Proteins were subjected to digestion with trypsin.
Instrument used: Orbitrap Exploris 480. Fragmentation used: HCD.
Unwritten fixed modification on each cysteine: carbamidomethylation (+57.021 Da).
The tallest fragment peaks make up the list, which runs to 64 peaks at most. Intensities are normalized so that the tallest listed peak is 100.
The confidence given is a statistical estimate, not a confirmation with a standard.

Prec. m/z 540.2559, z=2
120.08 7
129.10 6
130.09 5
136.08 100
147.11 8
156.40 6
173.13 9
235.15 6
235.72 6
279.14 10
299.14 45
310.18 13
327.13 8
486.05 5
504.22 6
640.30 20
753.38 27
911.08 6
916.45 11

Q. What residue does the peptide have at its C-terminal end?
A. The residue is lysine (K).

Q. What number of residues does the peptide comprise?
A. It has 8 residues.

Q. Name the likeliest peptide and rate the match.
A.
- YYISNEYK, very high

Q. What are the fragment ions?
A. y1-H2O at 129.10 | y1-NH3 at 130.09 | Y immonium at 136.08 | y1 at 147.11 | a2 at 299.14 | y2 at 310.18 | b2 at 327.13 | y5 at 640.30 | y6 at 753.38 | y7 at 916.45